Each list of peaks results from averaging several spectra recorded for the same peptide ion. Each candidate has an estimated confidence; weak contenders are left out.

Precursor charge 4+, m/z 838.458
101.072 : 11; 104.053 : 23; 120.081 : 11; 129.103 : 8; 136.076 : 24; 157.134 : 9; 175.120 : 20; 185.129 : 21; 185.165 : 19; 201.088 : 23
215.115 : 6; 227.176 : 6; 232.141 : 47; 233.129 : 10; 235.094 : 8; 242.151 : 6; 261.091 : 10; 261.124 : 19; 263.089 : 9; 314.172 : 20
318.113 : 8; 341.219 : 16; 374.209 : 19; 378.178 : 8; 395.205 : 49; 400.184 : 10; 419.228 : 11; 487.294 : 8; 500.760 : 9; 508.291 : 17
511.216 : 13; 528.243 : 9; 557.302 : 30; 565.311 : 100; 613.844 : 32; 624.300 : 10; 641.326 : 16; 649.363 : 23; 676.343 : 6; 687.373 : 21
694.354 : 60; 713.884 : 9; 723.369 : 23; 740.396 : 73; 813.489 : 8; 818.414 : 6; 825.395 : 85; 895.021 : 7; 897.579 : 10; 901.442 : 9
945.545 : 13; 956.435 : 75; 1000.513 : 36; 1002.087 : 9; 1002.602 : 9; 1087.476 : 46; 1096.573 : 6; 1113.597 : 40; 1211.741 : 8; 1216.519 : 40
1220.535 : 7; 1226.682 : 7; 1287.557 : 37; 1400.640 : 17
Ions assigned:
ion	m/z
y9	897.579
y12 +GEK	1211.741
y16++	813.489
y17++ +Y	895.021
y18++ +T	945.545
y19++ +I	1002.087
b2 +IA	185.129
b3 +G	242.151
y1-H2O	129.103
a2	157.134
imm(M)	104.053
imm(Y)	136.076
y19++ iso1	1002.602
Best match: IAGNAYVMDAAASLITYGIMLGEKPAVLSAIVK 0.90
Modified residues: none | Matched intensity: 11% | Cleavages seen: 8 of 32 | Order not shown by the fragments: I1-A2, N4-L14, G18-L21, G22-K24, P25-K33

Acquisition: The sample comes from Escherichia coli. The method of fragmentation was HCD.